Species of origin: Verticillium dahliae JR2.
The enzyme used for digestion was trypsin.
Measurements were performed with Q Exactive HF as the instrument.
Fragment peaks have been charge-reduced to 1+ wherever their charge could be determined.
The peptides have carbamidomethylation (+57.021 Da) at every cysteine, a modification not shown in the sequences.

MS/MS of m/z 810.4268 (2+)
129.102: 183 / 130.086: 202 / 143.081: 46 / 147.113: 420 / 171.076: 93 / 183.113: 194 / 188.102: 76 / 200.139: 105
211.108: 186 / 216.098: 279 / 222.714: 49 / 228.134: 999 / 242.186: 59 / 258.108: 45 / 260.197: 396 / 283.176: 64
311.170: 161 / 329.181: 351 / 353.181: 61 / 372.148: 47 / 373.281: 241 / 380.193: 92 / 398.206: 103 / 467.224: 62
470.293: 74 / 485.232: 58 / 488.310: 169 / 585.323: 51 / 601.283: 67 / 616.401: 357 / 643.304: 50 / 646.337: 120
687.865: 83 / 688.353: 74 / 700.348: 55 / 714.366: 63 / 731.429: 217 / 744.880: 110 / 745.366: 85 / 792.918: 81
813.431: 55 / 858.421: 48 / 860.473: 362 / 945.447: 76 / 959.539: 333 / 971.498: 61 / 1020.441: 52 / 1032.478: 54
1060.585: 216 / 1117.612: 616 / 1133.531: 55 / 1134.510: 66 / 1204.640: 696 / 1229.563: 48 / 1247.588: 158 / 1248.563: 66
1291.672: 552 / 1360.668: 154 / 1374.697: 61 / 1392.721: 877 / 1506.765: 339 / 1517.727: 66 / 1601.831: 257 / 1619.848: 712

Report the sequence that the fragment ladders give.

The precursor, m/z 810.4268 with charge state 2+, has neutral mass 1618.839 Da.

For the y series, read from the C-terminus and start from water plus a proton (19.018):
y1 147.113: +128.095 = K
y2 260.197: +113.084 = L/I
y3 373.281: +113.084 = L/I
y4 488.310: +115.029 = D
y5 616.401: +128.091 = K
y6 731.429: +115.028 = D
y7 860.473: +129.044 = E
y8 959.539: +99.066 = V
y9 1060.585: +101.046 = T
y10 1117.612: +57.027 = G
y11 1204.640: +87.028 = S
y12 1291.672: +87.032 = S
y13 1392.721: +101.049 = T
y14 1506.765: +114.044 = N
Difference between MH+ and the last y ion: 113.08 = L/I

b ions read from the N-terminal end; the starting point is a proton (1.007):
b2 228.134: +227.127 = maybe A + R, or L/I + N, or Q + V; order not shown
b3 329.181: +101.047 = T
b(n) 1360.668: +1031.487 = an open gap
From the end of the b ladder to the whole peptide (MH+, less water): 241.17 = maybe K + L/I; order not shown

With a calculated mass of 1618.841 Da, INTSSGTVEDKDILK is the matched peptide. Note that the steps do not separate L from I.

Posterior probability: 99%
Ions assigned: b2 = 228.13; y13 = 1392.72; p = 1619.85; y11 = 1204.64; y10 = 1117.61; y12 = 1291.67; y1 = 147.11; y2 = 260.20; y7 = 860.47; y5 = 616.40; b3 = 329.18; y14 = 1506.77; y8 = 959.54; internal NT = 216.10; y3 = 373.28; y6 = 731.43; y9 = 1060.59; y1-NH3 = 130.09; b2-NH3 = 211.11; y1-H2O = 129.10; y4 = 488.31; b3-H2O = 311.17; b13 = 1360.67; y12++ = 646.34; y14-H2O++ = 744.88; a2 = 200.14; b4-H2O = 398.21; y14-NH3++ = 745.37; y13-H2O++ = 687.87; internal NT-CO = 188.10; y13-NH3++ = 688.35; y4-H2O = 470.29; y2-H2O = 242.19; b5-H2O = 485.23; b7-H2O = 643.30; b12-H2O = 1229.56